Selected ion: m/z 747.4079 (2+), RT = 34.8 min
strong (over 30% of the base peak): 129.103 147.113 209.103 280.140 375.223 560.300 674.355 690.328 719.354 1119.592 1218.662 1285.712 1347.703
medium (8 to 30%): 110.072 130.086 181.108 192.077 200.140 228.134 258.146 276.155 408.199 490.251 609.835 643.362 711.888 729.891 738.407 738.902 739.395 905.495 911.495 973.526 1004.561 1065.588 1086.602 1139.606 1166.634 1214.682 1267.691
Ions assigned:
  209.103 b2
  1119.592 b10
  1285.712 y11
  560.300 b10++
  147.113 y1
  375.223 y3
  1347.703 b12
  674.355 b12++
  1218.662 b11
  129.103 y1-H2O
  280.140 b3
  276.155 y2
  130.086 y1-NH3
  711.888 y12++
  258.146 y2-H2O
  738.902 precursor-H2O++ 13C
  609.835 b11++
  738.407 precursor-H2O++
  1214.682 y10
  181.108 a2
  1004.561 b9
  490.251 y4
  110.072 imm(H)
  905.495 b8
  408.199 b4
  643.362 y11++
  973.526 y8
  1267.691 y11-H2O
ID: AHAQLVREVDVEK - firm, 99%
PTMs: none | Calculated mass: 1492.7998 Da | Error: +1.0 ppm | Intensity explained: 77% | Backbone bonds with an ion: 10 of 12 | Protein: Guanine nucleotide-binding protein G(q) subunit alpha (Gnaq, P21279) | Protein positions: 108-120 | Protein's organism: Mus musculus | Order not fixed by the main ion series: V6-E8

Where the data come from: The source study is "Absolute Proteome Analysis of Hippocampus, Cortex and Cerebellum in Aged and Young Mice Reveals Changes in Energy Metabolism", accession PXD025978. The biological material was derived from Mus musculus. Peptides were produced with trypsin as the protease. Fragmentation: HCD; instrument: Q Exactive HF.